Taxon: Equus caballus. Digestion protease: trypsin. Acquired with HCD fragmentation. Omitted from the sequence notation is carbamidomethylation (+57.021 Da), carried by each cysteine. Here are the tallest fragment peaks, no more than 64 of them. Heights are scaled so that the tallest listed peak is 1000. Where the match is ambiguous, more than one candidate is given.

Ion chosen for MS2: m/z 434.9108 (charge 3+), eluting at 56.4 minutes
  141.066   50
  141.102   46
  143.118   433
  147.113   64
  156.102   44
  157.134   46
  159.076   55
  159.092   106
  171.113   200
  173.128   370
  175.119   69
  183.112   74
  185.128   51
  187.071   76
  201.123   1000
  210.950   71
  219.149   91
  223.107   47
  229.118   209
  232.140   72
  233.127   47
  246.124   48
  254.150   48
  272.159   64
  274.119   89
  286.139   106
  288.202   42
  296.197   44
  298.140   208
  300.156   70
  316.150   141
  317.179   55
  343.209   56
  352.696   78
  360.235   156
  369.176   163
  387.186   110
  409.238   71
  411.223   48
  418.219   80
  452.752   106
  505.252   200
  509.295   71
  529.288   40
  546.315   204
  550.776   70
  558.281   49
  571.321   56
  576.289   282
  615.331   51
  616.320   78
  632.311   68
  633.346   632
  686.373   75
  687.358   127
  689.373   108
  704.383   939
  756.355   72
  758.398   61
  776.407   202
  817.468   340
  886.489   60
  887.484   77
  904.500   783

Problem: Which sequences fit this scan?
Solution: VADISLASWGRK, high, 99%

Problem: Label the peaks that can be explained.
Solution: int. AS-H2O 141.066, a2 143.118, y1 147.113, int. LA-CO 157.134, int. AS 159.076, imm. W 159.092, b2 171.113, int. IS-CO 173.128, int. IS-H2O 183.112, int. LA 185.128, int. AD 187.071, int. IS 201.123, int. DI 229.118, int. SW-CO 246.124, int. SLA-H2O 254.150, int. SLA 272.159, int. SW 274.119, b3 286.139, int. DIS-H2O 298.140, int. ADI 300.156, int. DIS 316.150, y5 2+ 317.179, y3-NH3 343.209, y6 2+ 352.696, y3 360.235, int. ADIS 387.186, y7 2+ 409.238, y8 2+ 452.752, y9 2+ 509.295, y4-NH3 529.288, y4 546.315, y5-H2O 615.331, y5-NH3 616.320, y5 633.346, y6-H2O 686.373, y6-NH3 687.358, y6 704.383, y7 817.468, y8-H2O 886.489, y8 904.500

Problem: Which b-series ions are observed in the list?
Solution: b2 and b3.

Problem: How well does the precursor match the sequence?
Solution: The deviation from the calculated m/z of 434.9103 is +1.1 ppm.

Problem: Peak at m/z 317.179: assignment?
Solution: m/z 317.179 is y5 2+: the last 5 residues (SWGRK), charge 2+.

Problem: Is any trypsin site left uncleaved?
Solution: 1, on the C-terminal side of R11.